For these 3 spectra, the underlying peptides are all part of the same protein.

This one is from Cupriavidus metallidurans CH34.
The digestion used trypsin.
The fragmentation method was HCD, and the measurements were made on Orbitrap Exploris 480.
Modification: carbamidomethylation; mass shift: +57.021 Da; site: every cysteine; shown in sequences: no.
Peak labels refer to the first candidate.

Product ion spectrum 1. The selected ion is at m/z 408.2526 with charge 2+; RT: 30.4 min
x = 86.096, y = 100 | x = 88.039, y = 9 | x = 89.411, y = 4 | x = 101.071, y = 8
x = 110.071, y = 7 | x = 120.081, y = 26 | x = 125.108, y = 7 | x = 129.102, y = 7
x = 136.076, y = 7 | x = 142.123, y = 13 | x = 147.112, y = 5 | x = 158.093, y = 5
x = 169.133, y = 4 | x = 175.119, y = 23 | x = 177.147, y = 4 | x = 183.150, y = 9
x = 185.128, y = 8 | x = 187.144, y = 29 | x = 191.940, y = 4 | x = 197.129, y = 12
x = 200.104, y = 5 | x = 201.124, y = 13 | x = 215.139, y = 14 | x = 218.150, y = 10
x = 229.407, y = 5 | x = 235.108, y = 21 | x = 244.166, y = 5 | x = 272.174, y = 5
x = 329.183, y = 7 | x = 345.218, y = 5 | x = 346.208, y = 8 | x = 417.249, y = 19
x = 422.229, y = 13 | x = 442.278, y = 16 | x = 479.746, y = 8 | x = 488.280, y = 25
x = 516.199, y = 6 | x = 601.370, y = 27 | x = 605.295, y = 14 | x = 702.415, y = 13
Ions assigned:
immonium L/I	86.096
immonium Q	101.071
y1-H2O+	129.102
y1+	147.112
internal LA	185.128
a2+	187.144
b2-H2O+	197.129
internal AQ	200.104
y2-NH3+	201.124
b2+	215.139
y2+	218.150
y3-NH3+	329.183
y3+	346.208
y4+	417.249
y5+	488.280
y6+	601.370
y7+	702.415
Candidate peptides: {"LTLAAQAK": 0.99}

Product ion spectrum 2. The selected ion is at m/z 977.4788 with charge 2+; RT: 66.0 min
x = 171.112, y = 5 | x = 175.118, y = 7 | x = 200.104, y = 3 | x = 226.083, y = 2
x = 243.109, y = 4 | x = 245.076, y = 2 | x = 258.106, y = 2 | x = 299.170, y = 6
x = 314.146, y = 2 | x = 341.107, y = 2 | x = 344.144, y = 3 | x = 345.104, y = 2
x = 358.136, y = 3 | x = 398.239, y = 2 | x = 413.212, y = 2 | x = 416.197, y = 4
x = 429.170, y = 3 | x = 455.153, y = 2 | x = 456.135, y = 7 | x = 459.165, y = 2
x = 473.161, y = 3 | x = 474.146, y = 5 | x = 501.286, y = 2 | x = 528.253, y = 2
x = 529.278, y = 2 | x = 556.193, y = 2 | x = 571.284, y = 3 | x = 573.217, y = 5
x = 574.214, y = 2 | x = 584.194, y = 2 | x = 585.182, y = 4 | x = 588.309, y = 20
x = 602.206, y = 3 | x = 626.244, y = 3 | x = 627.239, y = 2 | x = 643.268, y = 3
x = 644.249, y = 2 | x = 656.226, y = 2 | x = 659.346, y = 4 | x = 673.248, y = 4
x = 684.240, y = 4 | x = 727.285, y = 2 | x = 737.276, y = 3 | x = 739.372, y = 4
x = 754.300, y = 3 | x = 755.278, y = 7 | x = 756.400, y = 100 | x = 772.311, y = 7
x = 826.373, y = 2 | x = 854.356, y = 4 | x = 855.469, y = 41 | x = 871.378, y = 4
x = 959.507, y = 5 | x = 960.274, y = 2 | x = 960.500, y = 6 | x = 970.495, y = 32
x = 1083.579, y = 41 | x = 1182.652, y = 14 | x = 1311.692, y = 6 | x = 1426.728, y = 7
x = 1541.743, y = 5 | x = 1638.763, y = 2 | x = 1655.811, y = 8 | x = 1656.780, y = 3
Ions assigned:
b2+	171.112
y1+	175.118
internal AQ	200.104
internal QN	243.109
internal DE	245.076
b3+	299.170
internal AQN	314.146
internal DEV	344.144
internal NDD	345.104
internal QND	358.136
b4+	413.212
internal AQND	429.170
internal QNDD	473.161
internal NDDE	474.146
y6-NH3+	571.284
y6+	588.309
b6-NH3+	626.244
b6+	643.268
y7+	659.346
y8-NH3+	739.372
b7-H2O+	754.300
b7-NH3+	755.278
y8+	756.400
b7+	772.311
b8-NH3+	854.356
y9+	855.469
b8+	871.378
y10+	970.495
y11+	1083.579
y12+	1182.652
y13+	1311.692
y14+	1426.728
y15+	1541.743
y16-NH3+	1638.763
Candidate peptides: {"VAQNDDEVIDVPAPSSAAR": 0.99}

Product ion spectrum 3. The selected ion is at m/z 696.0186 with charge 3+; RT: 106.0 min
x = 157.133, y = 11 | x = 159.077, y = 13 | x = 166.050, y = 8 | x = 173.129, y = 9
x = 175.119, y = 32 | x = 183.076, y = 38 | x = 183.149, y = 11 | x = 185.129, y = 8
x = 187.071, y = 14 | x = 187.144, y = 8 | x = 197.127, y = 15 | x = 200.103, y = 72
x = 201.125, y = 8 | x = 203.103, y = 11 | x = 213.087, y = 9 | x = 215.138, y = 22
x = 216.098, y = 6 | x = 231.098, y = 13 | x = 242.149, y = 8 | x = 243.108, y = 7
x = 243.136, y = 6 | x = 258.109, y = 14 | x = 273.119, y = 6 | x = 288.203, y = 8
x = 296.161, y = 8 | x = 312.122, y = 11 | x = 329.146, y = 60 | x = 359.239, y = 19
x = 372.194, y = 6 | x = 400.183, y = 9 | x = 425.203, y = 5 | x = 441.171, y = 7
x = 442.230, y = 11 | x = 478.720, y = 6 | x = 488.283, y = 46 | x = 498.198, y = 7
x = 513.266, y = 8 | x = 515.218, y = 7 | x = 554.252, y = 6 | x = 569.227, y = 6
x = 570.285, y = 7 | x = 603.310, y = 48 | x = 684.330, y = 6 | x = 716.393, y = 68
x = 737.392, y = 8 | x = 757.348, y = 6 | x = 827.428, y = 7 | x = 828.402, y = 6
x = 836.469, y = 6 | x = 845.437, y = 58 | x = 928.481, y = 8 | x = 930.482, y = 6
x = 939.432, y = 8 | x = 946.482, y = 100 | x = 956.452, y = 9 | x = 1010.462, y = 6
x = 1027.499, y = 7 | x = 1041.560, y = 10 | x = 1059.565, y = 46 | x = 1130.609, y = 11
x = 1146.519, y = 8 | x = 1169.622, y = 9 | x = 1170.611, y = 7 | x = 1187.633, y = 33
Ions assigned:
internal IA-CO	157.133
y1+	175.119
b2-NH3+	183.076
internal IA	185.129
internal LT-CO	187.144
internal LT-H2O	197.127
b2+	200.103
internal TE-CO	203.103
internal TE-H2O	213.087
internal LT	215.138
internal SQ	216.098
internal TE	231.098
internal IAG	242.149
internal AGN	243.108
internal EI	243.136
internal QE	258.109
internal SQG	273.119
y2+	288.203
b3-NH3+	312.122
b3+	329.146
y3+	359.239
b4-NH3+	425.203
b4+	442.230
y4+	488.283
b5+	513.266
b6+	570.285
y5+	603.310
b7+	684.330
y6+	716.393
y7-H2O+	827.428
y7-NH3+	828.402
y7+	845.437
y8-H2O+	928.481
y8+	946.482
b11-NH3+	1010.462
y9-H2O+	1041.560
y9+	1059.565
y10+	1130.609
y11-H2O+	1169.622
y11-NH3+	1170.611
y11+	1187.633
Candidate peptides: {"AQEIAGNSQGALTELDEALR": 0.99}

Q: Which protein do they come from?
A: Tetratricopeptide TPR_2 repeat protein (Rmet_0292, Q1LRP8).

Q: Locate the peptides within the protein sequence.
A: VAQNDDEVIDVPAPSSAAR (61-79), AQEIAGNSQGALTELDEALR (240-259), LTLAAQAK (402-409).

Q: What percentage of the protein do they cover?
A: Of 635 residues, they cover 47 (7%).